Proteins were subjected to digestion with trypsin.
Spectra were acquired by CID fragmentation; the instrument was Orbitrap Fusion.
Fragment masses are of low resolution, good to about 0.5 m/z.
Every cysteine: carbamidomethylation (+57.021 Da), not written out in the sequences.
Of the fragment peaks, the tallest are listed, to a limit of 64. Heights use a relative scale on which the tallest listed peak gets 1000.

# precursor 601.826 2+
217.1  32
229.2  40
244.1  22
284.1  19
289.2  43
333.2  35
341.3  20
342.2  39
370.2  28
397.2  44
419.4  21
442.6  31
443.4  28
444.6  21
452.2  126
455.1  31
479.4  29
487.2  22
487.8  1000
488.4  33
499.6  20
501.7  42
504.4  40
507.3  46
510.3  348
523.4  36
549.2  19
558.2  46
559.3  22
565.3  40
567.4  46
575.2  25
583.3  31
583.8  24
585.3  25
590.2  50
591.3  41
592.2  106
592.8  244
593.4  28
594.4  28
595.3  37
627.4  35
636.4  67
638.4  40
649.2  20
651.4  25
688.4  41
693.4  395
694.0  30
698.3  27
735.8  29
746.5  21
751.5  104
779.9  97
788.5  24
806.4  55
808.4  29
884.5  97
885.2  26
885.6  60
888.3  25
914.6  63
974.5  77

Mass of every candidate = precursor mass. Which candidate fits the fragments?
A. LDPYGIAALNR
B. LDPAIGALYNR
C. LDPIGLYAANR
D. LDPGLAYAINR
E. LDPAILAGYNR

The answer is B. Count of matched b and y ions: 5 for A, 15 for B, 6 for C, 7 for D and 12 for E.

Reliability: 0.99
Peaks accounted for: y(2) = 289.2, y(3) = 452.2, y(4) = 565.3, y(5) = 636.4, y(6) = 693.4, y(7) = 806.4, y(9) = 974.5, y(9)++ = 487.8, b(2) = 229.2, b(4) = 397.2, b(5) = 510.3, b(6) = 567.4, b(7) = 638.4, b(8) = 751.5, b(9) = 914.6, b(6)-H2O = 549.2, p-H2O++ = 592.8